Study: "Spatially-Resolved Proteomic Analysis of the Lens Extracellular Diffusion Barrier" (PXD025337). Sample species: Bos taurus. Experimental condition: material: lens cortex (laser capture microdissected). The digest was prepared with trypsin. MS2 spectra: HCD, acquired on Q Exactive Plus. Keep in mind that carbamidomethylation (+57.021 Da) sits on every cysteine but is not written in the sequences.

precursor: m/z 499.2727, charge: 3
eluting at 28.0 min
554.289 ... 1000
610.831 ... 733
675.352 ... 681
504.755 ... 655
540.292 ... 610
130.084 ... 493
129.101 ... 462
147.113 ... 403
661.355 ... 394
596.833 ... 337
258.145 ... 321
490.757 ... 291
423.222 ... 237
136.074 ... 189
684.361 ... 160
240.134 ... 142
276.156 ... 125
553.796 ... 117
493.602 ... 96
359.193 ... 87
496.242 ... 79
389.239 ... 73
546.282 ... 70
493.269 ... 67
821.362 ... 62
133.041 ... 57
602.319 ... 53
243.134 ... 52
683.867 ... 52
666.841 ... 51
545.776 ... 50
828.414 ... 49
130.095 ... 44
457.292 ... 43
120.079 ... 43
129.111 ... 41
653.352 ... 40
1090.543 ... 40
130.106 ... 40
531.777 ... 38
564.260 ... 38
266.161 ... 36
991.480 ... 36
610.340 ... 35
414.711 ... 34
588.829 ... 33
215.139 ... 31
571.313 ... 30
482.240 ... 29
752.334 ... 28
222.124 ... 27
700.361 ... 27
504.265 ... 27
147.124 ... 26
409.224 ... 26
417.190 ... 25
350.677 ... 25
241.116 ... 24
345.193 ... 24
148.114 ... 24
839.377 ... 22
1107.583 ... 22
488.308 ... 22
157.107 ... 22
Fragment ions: 147.113 is y1+ +K | 276.156 is y2+ +E | 389.239 is y3+ +L | 488.308 is y4+ +V | 266.161 is b4++ | 359.193 is b6++ +GE | 423.222 is b7++ +Q | 504.755 is b8++ +Y | 554.289 is b9++ +V | 610.831 is b10++ +L | 675.352 is b11++ +E | 130.084 is y1-NH3+ | 258.145 is y2-H2O+ | 661.355 is y11-H2O++ | 571.313 is b5-NH3+ | 350.677 is b6-NH3++ | 828.414 is b7-NH3+ | 414.711 is b7-NH3++ | 991.480 is b8-NH3+ | 496.242 is b8-NH3++ | 1090.543 is b9-NH3+ | 545.776 is b9-NH3++ | 602.319 is b10-NH3++ | 666.841 is b11-NH3++ | 129.111 is a1+ | 493.269 is precursor-H2O+++ | 493.602 is precursor-NH3+++ | 215.139 is int. LE-CO | 243.134 is int. LE | 120.079 is immonium F | 136.074 is immonium Y | 148.114 is y1+ iso1
Suggested sequence: RAFRGEQYVLEK
Probability: 0.99
PTMs: none; Precursor error: +1.3 ppm; Explained intensity: 68%; Cleavages seen: 7 of 11; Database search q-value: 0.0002